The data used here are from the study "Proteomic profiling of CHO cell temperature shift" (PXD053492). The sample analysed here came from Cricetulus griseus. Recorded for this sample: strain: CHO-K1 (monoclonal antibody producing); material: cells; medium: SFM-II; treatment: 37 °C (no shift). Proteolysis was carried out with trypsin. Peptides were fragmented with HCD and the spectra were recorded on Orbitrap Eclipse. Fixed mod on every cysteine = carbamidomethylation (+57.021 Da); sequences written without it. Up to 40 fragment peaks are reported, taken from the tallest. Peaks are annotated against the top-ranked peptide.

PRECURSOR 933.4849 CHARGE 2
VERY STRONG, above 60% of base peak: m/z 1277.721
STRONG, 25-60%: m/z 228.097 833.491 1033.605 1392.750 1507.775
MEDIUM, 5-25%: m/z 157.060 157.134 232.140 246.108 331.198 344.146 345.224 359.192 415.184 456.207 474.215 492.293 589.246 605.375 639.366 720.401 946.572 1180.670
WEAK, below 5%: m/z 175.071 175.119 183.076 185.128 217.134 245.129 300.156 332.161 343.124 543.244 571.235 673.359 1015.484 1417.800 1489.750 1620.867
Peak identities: 1277.72 is y(11) | 1507.78 is y(13) | 228.10 is b(3)-H2O | 833.49 is y(7) | 1392.75 is y(12) | 1033.61 is y(9) | 246.11 is b(3) | 605.38 is y(5) | 720.40 is y(6) | 946.57 is y(8) | 1180.67 is y(10) | 232.14 is y(2) | 492.29 is y(4) | 639.37 is y(11)++ | 345.22 is y(3) | 589.25 is b(6) | 359.19 is b(4) | 157.06 is b(2)-H2O | 474.22 is b(5) | 415.18 is int ALDD | 331.20 is a(4) | 157.13 is int AL-CO | 456.21 is b(5)-H2O | 344.15 is int LDD | 300.16 is int ALD | 185.13 is int AL | 245.13 is int PF | 175.12 is y(1) | 217.13 is int PF-CO | 571.24 is b(6)-H2O | 332.16 is int PFS | 1620.87 is y(14) | 175.07 is b(2) | 673.36 is int PFSILD
Interpretation: SSALDDPFSILDLFLGR
Match confidence: very strong
Lower-ranked matches: none
Backbone bonds with an ion: 15 of 16
From protein: HCLS1-associated protein X-1 (Hax1, A0A3L7IGC1)
Protein positions: 256-272
Taxon: Cricetulus griseus
Stretches of unproven order: none